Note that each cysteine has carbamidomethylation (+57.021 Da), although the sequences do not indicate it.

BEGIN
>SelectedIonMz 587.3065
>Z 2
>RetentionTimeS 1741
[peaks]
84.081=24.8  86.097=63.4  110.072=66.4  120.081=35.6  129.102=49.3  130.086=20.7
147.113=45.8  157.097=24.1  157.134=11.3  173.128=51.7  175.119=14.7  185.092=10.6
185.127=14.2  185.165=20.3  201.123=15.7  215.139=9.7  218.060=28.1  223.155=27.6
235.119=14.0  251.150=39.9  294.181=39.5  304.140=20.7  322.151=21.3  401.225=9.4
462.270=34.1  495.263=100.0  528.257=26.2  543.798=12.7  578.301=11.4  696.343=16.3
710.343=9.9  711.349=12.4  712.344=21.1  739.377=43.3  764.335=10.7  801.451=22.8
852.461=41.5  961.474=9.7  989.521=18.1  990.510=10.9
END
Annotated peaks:
147.113: y1
294.181: y2
462.270: y4
739.377: y6
852.461: y7
989.521: y8
495.263: y8++
185.092: b2
322.151: b3
712.344: b6
129.102: y1-H2O
130.086: y1-NH3
304.140: b3-H2O
157.097: a2
578.301: p-H2O++
223.155: int HL-CO
235.119: int PH
251.150: int HL
528.257: int HLYN
84.081: immonium K-NH3
86.097: immonium L/I
110.072: immonium H
120.081: immonium F
Best hit: SPHLYNPAFK
Confidence in the match: 0.99
Modified residues: none | Elemental formula: C56H80N14O14 | Monoisotopic mass: 1172.5978 Da | Mass error: +0.5 ppm | Backbone bonds with an ion: 6 of 9 | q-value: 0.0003 | Precursor neutral mass: 1172.598 Da | Order not fixed by the main ion series: S1-P2, Y5-N6, P7-A8

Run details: Peptides were generated by digestion with trypsin. Mass spectrometer: Q Exactive HF.